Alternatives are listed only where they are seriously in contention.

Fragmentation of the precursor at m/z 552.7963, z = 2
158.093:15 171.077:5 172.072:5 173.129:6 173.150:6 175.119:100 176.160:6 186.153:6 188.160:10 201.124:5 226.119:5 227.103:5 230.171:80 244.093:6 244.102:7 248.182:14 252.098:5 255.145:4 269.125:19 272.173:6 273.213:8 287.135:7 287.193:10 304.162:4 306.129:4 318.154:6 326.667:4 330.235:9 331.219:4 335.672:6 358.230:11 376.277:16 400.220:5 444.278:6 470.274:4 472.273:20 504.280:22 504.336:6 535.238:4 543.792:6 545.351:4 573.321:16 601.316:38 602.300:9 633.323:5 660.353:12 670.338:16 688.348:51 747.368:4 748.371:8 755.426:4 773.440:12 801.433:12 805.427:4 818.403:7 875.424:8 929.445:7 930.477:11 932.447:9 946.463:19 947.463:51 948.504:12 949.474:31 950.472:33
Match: (tmt)-GANESLER
Match probability: 0.99
Monoisotopic mass: 1103.5774 Da
Intensity explained: 58%
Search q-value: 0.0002
Measured neutral mass: 1103.578 Da
Stretches of unproven order: none
Fragment assignments: 175.119 -> y1+; 230.171 -> intact tag; 688.348 -> b5+; 601.316 -> b4+; 504.280 -> y4+; 472.273 -> b3+; 573.321 -> a4+; 670.338 -> b5-H2O+; 158.093 -> y1-NH3+; 801.433 -> b6+; 773.440 -> a6+; 660.353 -> a5+; 930.477 -> b7+; 358.230 -> b2+; 287.193 -> b1+; 330.235 -> a2+; 818.403 -> y7+; 287.135 -> y2-NH3+; 244.093 -> int(NE); 444.278 -> a3+; 173.129 -> int(SL-CO); 543.792 -> precursor-H2O++; 633.323 -> y5+; 201.124 -> int(SL); 400.220 -> y3-NH3+; 304.162 -> y2+; 747.368 -> y6+

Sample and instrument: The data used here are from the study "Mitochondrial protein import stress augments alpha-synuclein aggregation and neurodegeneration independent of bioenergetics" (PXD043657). The sample was obtained from Mus musculus. Sample details: material: spinal cord, Triton X-100 insoluble fraction; extract: 0.5% Triton X-100 insoluble fraction. Protein digestion was performed with trypsin. Source instrument: Orbitrap Fusion Lumos.